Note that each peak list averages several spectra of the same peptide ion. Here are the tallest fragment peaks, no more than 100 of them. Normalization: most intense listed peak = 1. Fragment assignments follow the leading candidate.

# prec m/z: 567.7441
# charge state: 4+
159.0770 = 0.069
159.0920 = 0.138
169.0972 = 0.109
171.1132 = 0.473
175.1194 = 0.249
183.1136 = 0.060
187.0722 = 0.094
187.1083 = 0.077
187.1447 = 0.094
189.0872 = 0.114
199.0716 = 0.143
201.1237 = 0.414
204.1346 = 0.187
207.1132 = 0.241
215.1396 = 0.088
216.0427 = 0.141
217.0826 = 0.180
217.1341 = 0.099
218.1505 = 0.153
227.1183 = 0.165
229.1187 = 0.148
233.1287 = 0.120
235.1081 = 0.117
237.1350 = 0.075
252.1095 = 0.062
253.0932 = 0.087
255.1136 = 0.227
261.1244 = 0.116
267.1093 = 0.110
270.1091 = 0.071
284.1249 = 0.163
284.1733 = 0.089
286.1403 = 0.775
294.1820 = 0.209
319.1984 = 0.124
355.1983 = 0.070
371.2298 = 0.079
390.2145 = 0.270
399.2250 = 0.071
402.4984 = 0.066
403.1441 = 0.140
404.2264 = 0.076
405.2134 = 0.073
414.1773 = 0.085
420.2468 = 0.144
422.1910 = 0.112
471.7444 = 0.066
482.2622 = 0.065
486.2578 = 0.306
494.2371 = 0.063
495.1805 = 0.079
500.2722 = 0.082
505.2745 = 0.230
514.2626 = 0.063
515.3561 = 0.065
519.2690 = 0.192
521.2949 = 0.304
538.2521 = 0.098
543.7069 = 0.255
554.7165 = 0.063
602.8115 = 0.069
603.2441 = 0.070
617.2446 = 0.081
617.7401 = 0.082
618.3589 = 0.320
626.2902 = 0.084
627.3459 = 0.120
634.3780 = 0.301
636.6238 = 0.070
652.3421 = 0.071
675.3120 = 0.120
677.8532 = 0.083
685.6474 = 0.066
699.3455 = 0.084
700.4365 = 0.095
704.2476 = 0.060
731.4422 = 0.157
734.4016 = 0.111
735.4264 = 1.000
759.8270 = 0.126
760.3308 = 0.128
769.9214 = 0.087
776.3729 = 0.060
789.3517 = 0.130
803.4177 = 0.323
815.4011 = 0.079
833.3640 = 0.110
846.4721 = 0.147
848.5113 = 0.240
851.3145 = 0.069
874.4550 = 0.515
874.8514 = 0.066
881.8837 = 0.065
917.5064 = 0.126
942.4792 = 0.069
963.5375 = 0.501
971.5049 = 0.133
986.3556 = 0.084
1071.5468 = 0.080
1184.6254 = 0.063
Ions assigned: {"294.1820": "y2", "538.2521": "y4", "675.3120": "y5", "789.3517": "y6", "284.1249": "b3", "422.1910": "b8++", "543.7069": "b9++", "617.2446": "b10++", "405.2134": "y3-H2O", "216.0427": "Imm-Y(ph)", "617.7401": "b10++ isotope"}
Candidate sequences:
#1 PGEVHGEHY(+79.97)FFVNHDEFK | 0.90
PTMs: phosphorylation on Y9; Formula: C102H135N26O32P; Calculated monoisotopic mass: 2266.9473 Da; Share of listed intensity explained: 10%; Protein: Guanylate kinase (gmk, P60546); Position in protein: 46-63; Taxon: Escherichia coli; Order taken from the database: P1-E3, V4-H8, F11-V12, D15-E16, F17-K18

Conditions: The sample derives from Escherichia coli. The peptide ions were fragmented by HCD.